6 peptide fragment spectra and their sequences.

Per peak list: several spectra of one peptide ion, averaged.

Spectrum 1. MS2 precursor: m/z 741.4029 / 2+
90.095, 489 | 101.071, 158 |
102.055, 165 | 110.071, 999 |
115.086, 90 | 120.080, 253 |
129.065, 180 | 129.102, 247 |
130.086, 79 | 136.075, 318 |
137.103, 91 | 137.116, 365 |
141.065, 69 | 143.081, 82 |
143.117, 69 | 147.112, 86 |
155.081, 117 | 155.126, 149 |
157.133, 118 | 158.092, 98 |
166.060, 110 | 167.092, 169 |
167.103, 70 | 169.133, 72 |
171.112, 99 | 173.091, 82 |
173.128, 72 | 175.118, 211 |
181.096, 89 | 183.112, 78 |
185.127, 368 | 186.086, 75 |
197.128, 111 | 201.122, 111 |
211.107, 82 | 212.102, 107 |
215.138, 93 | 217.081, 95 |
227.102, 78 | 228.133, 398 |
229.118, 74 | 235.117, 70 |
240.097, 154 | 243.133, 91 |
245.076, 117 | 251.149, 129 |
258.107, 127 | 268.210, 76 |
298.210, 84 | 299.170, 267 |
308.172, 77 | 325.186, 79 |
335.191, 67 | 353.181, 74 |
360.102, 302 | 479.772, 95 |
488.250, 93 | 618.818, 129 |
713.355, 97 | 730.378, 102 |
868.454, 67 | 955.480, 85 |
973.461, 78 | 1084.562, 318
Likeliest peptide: LNAVPTTAYPTPAR(+10) 0.90
Elemental formula: C60[13C]6H106N14[15N]4O20 | Intensity explained: 20%
Explained peaks:
  136.075 Y immonium
  185.127 y(1)
  211.107 b(2)-NH3
  228.133 b(2)
  299.170 b(3)
  618.818 y(12)-H2O(2+)
  868.454 y(8)-H2O
  1084.562 y(10)

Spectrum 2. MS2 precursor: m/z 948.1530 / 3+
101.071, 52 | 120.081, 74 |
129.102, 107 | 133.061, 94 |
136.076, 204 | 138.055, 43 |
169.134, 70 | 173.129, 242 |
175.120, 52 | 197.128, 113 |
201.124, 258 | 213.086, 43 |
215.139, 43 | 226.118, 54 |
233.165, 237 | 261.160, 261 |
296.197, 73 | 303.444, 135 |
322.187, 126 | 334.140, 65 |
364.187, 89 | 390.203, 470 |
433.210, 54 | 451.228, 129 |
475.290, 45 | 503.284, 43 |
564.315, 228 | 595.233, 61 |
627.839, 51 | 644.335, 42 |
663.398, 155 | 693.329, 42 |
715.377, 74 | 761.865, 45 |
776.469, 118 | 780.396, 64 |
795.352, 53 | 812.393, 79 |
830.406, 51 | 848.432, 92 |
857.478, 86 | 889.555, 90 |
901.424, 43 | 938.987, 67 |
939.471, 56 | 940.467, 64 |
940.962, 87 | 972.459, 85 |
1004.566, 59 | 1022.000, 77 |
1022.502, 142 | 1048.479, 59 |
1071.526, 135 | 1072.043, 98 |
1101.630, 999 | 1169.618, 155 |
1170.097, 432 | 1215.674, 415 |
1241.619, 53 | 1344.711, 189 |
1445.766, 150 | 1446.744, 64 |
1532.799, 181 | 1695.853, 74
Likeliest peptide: FIEIPVVYGGAG(ox)GPDLAVVAAHC(cam)GLSEK 0.90
Elemental formula: C128H200N32O39S | Intensity explained: 26%
Explained peaks:
  120.081 F immonium
  129.102 y(1)-H2O
  136.076 Y immonium
  233.165 a(2)
  261.160 b(2)
  296.197 internal PVV
  390.203 b(3)
  451.228 y(8)(2+)
  475.290 a(4)
  503.284 b(4)
  693.329 y(6)
  812.393 y(16)(2+)
  830.406 y(7)
  901.424 y(8)
  972.459 y(9)
  1071.526 y(10)
  1241.619 y(12)

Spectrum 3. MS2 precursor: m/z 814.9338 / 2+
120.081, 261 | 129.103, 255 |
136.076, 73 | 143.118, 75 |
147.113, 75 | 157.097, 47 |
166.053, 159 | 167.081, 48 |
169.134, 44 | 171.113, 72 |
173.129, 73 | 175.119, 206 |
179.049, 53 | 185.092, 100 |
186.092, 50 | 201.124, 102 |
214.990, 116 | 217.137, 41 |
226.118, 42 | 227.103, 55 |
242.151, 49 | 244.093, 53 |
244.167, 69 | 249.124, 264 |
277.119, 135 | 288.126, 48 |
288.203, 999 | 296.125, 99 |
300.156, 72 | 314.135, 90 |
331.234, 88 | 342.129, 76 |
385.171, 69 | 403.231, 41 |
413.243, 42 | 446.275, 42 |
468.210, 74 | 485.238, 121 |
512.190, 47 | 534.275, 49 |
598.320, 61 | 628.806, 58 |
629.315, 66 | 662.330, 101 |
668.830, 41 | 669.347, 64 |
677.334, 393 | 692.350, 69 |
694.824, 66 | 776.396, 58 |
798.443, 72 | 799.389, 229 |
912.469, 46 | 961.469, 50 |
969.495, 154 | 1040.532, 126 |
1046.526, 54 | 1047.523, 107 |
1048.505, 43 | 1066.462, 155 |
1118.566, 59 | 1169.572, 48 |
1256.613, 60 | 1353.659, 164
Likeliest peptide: AVELVATEQQNLSAR 0.90
Elemental formula: C68H117N21O25 | Intensity explained: 8%
Explained peaks:
  143.118 a(2)
  171.113 b(2)
  175.119 y(1)
  300.156 b(3)
  413.243 b(4)
  446.275 y(4)
  1046.526 y(9)

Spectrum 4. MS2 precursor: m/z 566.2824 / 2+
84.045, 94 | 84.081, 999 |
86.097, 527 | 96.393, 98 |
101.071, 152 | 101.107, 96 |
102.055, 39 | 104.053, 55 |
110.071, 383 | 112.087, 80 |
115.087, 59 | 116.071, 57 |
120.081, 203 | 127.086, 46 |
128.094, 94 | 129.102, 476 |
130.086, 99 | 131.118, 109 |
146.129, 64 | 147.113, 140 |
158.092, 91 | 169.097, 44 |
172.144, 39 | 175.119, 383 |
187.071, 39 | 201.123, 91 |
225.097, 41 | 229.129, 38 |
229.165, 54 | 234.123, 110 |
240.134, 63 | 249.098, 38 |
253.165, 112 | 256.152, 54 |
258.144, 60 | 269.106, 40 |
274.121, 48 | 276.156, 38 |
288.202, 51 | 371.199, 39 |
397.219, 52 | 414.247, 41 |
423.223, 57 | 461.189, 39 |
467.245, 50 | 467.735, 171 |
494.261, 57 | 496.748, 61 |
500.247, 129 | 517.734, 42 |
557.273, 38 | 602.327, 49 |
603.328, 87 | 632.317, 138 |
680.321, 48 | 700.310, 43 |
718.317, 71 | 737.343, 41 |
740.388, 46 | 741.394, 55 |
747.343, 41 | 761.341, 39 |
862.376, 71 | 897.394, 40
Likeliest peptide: IRDDMSPAAR 0.99
Elemental formula: C45H78N16O16S | Intensity explained: 29%
Explained peaks:
  86.097 L/I immonium
  104.053 M immonium
  112.087 R-NH3 immonium
  158.092 y(1)-NH3
  175.119 y(1)
  229.129 y(2)-NH3
  240.134 internal PAA
  253.165 b(2)-NH3
  397.219 y(4)-NH3
  414.247 y(4)
  500.247 b(4)
  557.273 prec-H2O(2+)
  632.317 y(6)
  700.310 b(6)-H2O
  718.317 b(6)
  747.343 y(7)
  862.376 y(8)

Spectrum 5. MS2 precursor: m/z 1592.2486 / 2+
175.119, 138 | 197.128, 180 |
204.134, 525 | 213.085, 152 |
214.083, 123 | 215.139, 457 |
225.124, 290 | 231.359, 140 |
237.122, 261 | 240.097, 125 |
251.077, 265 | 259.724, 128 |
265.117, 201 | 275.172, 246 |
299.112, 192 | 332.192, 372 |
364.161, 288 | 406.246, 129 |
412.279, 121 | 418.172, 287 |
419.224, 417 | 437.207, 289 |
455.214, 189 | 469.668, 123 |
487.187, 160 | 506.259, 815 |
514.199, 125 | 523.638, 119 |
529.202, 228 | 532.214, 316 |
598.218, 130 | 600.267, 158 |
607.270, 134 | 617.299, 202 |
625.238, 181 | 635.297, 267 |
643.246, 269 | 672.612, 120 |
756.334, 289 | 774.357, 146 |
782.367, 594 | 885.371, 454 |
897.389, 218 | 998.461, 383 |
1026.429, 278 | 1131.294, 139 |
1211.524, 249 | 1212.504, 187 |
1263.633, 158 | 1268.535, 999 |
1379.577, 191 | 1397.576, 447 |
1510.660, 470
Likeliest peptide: M(ox)RLEKEIETYHNLLEGGQEDFESSGAGK 0.90
Elemental formula: C135H211N37O50S | Intensity explained: 47%
Explained peaks:
  204.134 y(2)
  237.122 internal TY-CO
  265.117 internal TY
  275.172 y(3)
  332.192 y(4)
  419.224 y(5)
  506.259 y(6)
  635.297 y(7)
  782.367 y(8)
  897.389 y(9)
  1026.429 y(10)
  1211.524 y(12)
  1268.535 y(13)
  1379.577 y(14)-H2O
  1397.576 y(14)
  1510.660 y(15)

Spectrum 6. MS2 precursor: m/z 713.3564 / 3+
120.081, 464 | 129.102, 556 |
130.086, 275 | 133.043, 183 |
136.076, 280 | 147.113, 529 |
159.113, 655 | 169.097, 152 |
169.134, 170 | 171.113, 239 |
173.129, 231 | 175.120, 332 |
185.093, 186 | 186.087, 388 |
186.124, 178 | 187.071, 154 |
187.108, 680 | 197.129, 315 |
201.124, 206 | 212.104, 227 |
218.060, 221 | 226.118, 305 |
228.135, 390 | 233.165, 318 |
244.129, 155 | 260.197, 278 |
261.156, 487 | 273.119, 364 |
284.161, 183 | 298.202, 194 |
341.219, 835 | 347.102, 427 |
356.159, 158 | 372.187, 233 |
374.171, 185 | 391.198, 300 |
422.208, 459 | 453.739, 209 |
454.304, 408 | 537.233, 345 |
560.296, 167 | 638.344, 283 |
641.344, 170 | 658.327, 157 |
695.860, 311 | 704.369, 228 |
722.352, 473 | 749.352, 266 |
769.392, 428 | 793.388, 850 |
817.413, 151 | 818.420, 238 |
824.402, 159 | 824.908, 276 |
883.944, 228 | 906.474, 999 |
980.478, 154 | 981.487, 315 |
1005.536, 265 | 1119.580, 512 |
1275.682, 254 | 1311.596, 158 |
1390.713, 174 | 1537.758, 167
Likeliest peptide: VSGQTQFNGVNVLAK(cm)DGSMK 0.90
Elemental formula: C90H148N26O32S | Intensity explained: 35%
Explained peaks:
  120.081 F immonium
  129.102 y(1)-H2O
  130.086 y(1)-NH3
  147.113 y(1)
  159.113 a(2)
  169.097 b(2)-H2O
  187.108 b(2)
  226.118 b(3)-H2O
  244.129 b(3)
  273.119 internal SGQ
  372.187 b(4)
  374.171 internal SGQT
  422.208 y(4)
  537.233 y(5)
  695.860 y(13)(2+)
  769.392 y(14)(2+)
  824.402 y(15)-H2O(2+)
  824.908 y(15)-NH3(2+)
  883.944 y(16)(2+)
  1390.713 y(13)
  1537.758 y(14)

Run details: In terms of species, the sample is from Escherichia coli. Fragmentation used: HCD.